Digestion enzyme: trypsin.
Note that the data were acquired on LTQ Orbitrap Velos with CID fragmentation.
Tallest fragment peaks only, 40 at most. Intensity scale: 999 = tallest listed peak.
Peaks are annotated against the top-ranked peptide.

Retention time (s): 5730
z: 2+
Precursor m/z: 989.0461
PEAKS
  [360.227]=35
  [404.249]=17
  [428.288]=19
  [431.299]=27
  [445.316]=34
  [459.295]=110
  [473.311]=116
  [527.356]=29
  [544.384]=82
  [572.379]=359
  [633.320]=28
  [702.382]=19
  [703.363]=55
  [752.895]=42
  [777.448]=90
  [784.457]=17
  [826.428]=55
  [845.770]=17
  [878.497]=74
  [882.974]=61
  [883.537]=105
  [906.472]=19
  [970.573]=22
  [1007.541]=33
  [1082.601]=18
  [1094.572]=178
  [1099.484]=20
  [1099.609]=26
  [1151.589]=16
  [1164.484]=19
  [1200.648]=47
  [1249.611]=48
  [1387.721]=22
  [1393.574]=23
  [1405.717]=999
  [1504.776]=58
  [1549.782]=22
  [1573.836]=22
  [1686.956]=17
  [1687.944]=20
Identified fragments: y4 = 404.249, y7 = 777.448, y8 = 878.497, y9 = 1007.541, y10 = 1094.572, y13 = 1405.717, y13++ = 703.363, y14 = 1504.776, y14++ = 752.895, y15++ = 826.428, y16++ = 882.974, b4 = 473.311, b5 = 572.379, b7 = 784.457, b8 = 883.537, b10 = 1099.609, b11 = 1200.648, b14 = 1573.836, y13-H2O = 1387.721, a4 = 445.316, a5 = 544.384, internal-LFV = 360.227
Potential peptides:
* VILFVPDVSETPYILGSK | 0.99
Mods: none
Theoretical neutral mass: 1976.0870 Da
Error: -4.7 ppm
Bonds covered: 10 of 17
Measured neutral mass: 1976.078 Da
Order not fixed by the main ion series: V1-I2, P6-D7, P12-I14, L15-K18